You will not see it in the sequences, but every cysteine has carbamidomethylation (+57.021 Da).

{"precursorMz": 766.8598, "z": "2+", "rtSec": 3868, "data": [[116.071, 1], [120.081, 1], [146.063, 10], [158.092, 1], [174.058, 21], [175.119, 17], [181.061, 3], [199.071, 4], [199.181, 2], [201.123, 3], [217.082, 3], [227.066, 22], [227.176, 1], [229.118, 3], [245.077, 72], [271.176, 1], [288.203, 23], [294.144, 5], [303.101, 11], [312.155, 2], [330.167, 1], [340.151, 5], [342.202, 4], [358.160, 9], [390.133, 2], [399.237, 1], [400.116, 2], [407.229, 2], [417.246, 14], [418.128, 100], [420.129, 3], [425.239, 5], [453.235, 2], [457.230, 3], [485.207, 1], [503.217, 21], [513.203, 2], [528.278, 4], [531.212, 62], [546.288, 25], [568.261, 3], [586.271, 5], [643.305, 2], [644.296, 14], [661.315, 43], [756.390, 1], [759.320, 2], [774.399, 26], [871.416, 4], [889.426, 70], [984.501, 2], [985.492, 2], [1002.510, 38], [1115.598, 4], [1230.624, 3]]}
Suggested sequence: (ac)-MEDLLDLDEELR (very high)
Modifications: acetylation on the N-terminus; Mass error: -1.7 ppm; Measured neutral mass: 1531.705 Da
Peaks accounted for:
| m/z | ion |
|---|---|
| 146.063 | a1 |
| 158.092 | y1-NH3 |
| 174.058 | b1 |
| 175.119 | y1 |
| 199.181 | int. LL-CO |
| 201.123 | int. DL-CO |
| 217.082 | int. ED-CO |
| 227.066 | int. ED-H2O |
| 227.176 | int. LL |
| 229.118 | int. DL |
| 245.077 | int. ED |
| 271.176 | y2-NH3 |
| 288.203 | y2 |
| 303.101 | b2 |
| 340.151 | int. EDL-H2O |
| 342.202 | int. DLL |
| 358.160 | int. EDL |
| 390.133 | a3 |
| 399.237 | y3-H2O |
| 400.116 | b3-H2O |
| 417.246 | y3 |
| 418.128 | b3 |
| 457.230 | int. DLLD |
| 503.217 | a4 |
| 513.203 | b4-H2O |
| 528.278 | y4-H2O |
| 531.212 | b4 |
| 546.288 | y4 |
| 643.305 | y5-H2O |
| 644.296 | b5 |
| 661.315 | y5 |
| 756.390 | y6-H2O |
| 759.320 | b6 |
| 774.399 | y6 |
| 871.416 | y7-H2O |
| 889.426 | y7 |
| 984.501 | y8-H2O |
| 985.492 | y8-NH3 |
| 1002.510 | y8 |
| 1115.598 | y9 |
| 1230.624 | y10 |

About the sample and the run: Taxon: Homo sapiens. Cleaved with trypsin. Ion dissociation was performed by HCD.